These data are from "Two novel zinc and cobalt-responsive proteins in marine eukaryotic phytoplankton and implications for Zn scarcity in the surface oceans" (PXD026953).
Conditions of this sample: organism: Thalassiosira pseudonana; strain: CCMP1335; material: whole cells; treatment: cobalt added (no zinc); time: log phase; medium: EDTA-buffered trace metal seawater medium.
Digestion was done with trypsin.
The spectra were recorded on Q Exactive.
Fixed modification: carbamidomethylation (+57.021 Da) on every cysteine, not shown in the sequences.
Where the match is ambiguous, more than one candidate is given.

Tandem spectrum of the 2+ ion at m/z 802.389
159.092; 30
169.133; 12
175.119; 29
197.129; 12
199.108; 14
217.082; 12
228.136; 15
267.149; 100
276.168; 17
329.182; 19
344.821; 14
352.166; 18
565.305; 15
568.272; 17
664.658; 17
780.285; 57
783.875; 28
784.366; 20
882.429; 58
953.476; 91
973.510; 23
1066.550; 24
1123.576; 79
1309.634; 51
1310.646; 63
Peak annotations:
y1: 175.119
y2: 276.168
y4: 568.272
y7: 882.429
y8: 953.476
y9: 1066.550
y10: 1123.576
y12: 1309.634
b3: 352.166
a2: 267.149
int. NL: 228.136
int. GLAS: 329.182
y12 13C: 1310.646
Likeliest peptide: FFGEGLASNLYETR (very strong, 99%)
Modifications: none; Molecular formula: C73H106N18O23; Calculated monoisotopic mass: 1602.7678 Da; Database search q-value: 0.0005; Protein: Peptidase M11 gametolysin domain-containing protein (THAPSDRAFT_bd1879, B8LEM5); Protein positions: 2400-2413; Residues the ladder does not order: S8-L10, Y11-E12